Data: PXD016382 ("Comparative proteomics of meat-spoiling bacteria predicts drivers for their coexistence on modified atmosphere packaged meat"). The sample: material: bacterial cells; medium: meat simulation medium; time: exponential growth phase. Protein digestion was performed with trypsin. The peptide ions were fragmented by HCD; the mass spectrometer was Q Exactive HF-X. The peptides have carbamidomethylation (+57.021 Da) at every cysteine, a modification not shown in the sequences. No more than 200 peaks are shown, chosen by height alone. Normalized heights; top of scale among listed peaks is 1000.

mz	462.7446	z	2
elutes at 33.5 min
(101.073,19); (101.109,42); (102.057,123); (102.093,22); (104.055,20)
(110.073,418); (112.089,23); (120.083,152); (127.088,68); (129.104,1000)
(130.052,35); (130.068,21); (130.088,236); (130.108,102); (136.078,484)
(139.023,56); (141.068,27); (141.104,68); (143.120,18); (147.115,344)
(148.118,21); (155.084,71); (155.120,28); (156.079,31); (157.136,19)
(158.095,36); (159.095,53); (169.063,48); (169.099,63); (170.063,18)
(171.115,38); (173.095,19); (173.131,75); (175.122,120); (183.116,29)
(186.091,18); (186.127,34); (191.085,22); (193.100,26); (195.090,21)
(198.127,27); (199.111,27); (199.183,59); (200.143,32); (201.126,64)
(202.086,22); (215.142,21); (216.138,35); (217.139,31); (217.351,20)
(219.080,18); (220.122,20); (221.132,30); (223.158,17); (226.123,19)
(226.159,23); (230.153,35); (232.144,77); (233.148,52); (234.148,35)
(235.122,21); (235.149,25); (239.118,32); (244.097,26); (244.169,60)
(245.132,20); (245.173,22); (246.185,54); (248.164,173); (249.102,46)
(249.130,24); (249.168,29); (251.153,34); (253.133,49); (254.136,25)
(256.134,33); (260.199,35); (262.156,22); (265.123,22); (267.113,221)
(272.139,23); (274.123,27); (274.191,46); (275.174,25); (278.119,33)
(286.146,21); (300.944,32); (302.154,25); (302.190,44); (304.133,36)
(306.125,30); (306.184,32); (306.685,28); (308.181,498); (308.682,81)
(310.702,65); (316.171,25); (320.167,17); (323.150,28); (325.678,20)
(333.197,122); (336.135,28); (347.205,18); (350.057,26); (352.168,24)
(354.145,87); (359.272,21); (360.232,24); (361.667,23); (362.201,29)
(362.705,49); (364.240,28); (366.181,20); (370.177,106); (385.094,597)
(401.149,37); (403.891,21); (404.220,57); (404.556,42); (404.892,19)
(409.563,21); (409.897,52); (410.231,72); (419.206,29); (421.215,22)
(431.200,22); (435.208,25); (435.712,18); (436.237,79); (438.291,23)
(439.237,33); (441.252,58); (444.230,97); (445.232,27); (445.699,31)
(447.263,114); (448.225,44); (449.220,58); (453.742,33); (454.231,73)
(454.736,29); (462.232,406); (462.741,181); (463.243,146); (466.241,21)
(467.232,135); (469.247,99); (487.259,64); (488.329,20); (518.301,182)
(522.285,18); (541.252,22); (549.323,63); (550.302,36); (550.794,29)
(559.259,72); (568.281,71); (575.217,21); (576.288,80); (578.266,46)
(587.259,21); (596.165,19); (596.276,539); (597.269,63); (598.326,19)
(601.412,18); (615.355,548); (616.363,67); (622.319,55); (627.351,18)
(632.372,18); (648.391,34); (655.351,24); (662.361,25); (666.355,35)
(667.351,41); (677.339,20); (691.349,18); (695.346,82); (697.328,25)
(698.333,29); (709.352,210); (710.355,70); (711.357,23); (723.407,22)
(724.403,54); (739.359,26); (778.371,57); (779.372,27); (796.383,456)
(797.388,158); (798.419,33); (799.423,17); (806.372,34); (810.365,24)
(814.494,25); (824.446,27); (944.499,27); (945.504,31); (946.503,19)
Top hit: KSSWFNR - high
Explained intensity: 16% | Bonds covered: 5 of 6 | Observed mass: 923.475 Da | Order taken from the database: F5-N6
Annotated peaks: y6 (796.383) | y5 (709.352) | precursor²⁺ (462.741) | y6 M+1 (797.388) | immonium F (120.083) | precursor²⁺ M+1 (463.243) | y1 (175.122) | y3 (436.237) | precursor-NH3²⁺ (454.231) | y5 M+1 (710.355) | y6-H2O (778.371) | y4 (622.319) | immonium W (159.095) | a1 (101.109) | y1-NH3 (158.095) | b2 (216.138) | precursor-H2O²⁺ (453.742) | precursor-NH3²⁺ M+1 (454.736) | y3-NH3 (419.206) | y6-H2O M+1 (779.372) | b2-H2O (198.127) | b2-NH3 (199.111) | a3 (275.174) | immonium R-NH3 (112.089) | y5 M+2 (711.357) | y2-NH3 (272.139) | b3-NH3 (286.146) | b4²⁺ (245.132)